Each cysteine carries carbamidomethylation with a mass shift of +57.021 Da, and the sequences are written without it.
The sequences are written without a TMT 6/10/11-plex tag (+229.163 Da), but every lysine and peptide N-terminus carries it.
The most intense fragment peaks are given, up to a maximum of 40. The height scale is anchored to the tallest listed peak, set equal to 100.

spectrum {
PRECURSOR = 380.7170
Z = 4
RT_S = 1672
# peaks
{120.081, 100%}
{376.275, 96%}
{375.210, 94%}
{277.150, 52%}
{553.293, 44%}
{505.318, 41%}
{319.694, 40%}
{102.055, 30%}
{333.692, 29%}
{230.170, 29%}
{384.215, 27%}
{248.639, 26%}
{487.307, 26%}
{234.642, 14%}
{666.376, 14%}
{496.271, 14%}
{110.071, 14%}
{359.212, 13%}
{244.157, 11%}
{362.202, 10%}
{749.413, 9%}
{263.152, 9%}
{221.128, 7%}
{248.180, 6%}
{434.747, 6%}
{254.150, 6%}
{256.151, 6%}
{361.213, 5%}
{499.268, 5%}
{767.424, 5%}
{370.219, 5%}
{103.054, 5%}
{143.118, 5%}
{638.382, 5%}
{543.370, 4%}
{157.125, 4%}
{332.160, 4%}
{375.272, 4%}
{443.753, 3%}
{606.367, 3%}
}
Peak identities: y1 +K (376.275); y2 +E (505.318); y3 +T (606.367); b1 +E (359.212); b2 +H (496.271); b2++ (248.639); b3 +G (553.293); b3++ (277.150); b4 +L (666.376); b4++ (333.692); b5 +T (767.424); b5++ (384.215); y2-H2O (487.307); y2-H2O++ (244.157); b5-H2O (749.413); b5-H2O++ (375.210); b7-H2O++ (499.268); a4 (638.382); E immonium (102.055); H immonium (110.071); F immonium (120.081); cleaved tag (230.170)
Leading candidate: EHGLTFTEK
Certainty: near certain
Chemical formula: C63[13C]8H112N14[15N]2O20
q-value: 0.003
Protein: Voltage-dependent anion-selective channel (D9IG67)
Protein positions: 65-73

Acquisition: The sample derives from Eriocheir sinensis. Proteome profiling of the androgenic gland of the Chinese mitten crab, part of a genome project that combined multiple omics to study sexual development. Androgenic gland samples from three crabs were analysed with no experimental groups. Sample details: material: androgenic gland. The protease used was trypsin. Instrument: Q Exactive HF; fragmentation: HCD.